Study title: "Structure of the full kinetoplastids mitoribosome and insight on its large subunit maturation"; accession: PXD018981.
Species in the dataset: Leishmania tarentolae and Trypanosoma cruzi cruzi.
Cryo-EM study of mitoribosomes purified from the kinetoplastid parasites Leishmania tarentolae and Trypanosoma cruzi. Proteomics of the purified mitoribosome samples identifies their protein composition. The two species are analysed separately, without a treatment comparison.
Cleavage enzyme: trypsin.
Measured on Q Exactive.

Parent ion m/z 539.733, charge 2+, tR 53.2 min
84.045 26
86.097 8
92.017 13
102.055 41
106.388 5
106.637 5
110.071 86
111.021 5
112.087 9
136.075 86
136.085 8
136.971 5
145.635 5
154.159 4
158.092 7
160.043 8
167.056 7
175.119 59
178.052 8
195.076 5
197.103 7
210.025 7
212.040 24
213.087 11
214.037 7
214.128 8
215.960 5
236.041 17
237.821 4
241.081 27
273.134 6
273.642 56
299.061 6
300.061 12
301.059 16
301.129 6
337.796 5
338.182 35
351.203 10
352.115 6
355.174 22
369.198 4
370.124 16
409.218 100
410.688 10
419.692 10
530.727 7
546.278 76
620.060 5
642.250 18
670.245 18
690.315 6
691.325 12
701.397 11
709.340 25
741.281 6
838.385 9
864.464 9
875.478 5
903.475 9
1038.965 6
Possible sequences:
  [-17.0265]-QEEYHAYR (99%)
PTMs: cyclisation to pyroglutamate on the N-terminus; Chemical formula: C48H63N13O16; Matched intensity: 74%; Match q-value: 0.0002; Measured neutral mass: 1077.451 Da
Fragment assignments: 409.218 is y3, 110.071 is imm. H, 136.075 is imm. Y, 546.278 is y4, 175.119 is y1, 273.642 is y4++, 102.055 is imm. E, 338.182 is y2, 241.081 is b2, 84.045 is a1, 709.340 is y5, 355.174 is y5++, 642.250 is a5, 670.245 is b5, 370.124 is b3, 213.087 is a2, 419.692 is y6++, 410.688 is y6-H2O++, 838.385 is y6, 112.087 is imm. R-NH3, 530.727 is prec-H2O++, 158.092 is y1-NH3, 301.129 is internal YH, 273.134 is internal YH-CO, 352.115 is b3-H2O, 741.281 is b6